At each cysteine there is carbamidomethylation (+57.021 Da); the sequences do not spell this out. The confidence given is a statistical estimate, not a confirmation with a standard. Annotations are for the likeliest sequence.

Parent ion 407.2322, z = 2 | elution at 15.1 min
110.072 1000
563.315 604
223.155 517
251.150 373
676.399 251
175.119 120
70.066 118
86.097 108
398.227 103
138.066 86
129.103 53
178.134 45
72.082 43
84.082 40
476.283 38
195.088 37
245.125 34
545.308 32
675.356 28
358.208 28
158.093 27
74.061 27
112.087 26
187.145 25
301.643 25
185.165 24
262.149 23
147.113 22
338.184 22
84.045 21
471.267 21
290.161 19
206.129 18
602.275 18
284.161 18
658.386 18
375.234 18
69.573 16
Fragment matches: {"y1 +R": 175.119, "y2 +S": 262.149, "y3 +L": 375.234, "y4 +T": 476.283, "y5 +S": 563.315, "y6 +L": 676.399, "b2 +HL": 251.150, "b3 +S": 338.184, "y1-NH3": 158.093, "y2-NH3": 245.125, "y3-NH3": 358.208, "y5-H2O": 545.308, "y6-H2O": 658.386, "a2": 223.155, "precursor-H2O++": 398.227, "immonium T": 74.061, "immonium L/I": 86.097, "immonium H": 110.072, "immonium R-NH3": 112.087}
Top hit: HLSTLSR (99%)
Share of listed intensity explained: 83% | Bond coverage: 6 of 6 | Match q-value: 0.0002 | Source protein: Histidinol dehydrogenase (hisD, A0ABX6ELJ6) | Position in protein: 288-294

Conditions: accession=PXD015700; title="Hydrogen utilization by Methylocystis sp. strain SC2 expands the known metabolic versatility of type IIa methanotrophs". The sample comes from Methylocystis hydrogenophila. The sample: strain: SC2; material: cells. Proteins were proteolysed with trypsin. Measurements were performed with Q Exactive as the instrument.